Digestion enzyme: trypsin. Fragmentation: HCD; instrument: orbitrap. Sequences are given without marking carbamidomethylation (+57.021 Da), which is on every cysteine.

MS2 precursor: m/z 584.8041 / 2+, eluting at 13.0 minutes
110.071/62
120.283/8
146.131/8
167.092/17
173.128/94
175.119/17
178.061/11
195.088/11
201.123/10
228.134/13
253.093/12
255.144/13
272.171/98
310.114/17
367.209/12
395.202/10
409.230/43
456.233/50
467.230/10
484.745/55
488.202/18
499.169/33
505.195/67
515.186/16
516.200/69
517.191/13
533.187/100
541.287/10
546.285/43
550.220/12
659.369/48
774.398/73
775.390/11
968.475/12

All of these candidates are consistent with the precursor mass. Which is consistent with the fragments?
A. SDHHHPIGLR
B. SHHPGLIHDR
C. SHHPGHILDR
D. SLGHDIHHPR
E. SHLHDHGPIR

Option D. Matched b and y fragment ions: 2 for A, 2 for B, 2 for C, 12 for D and 2 for E.

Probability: 0.99
Matched peaks: 175.119 is y1+; 272.171 is y2+; 409.230 is y3+; 546.285 is y4+; 659.369 is y5+; 774.398 is y6+; 456.233 is y7++; 968.475 is y8+; 484.745 is y8++; 541.287 is y9++; 201.123 is b2+; 395.202 is b4+; 255.144 is y2-NH3+; 173.128 is a2+; 367.209 is a4+; 167.092 is internal GH-CO; 195.088 is internal GH; 253.093 is internal HD; 310.114 is internal GHD; 110.071 is immonium H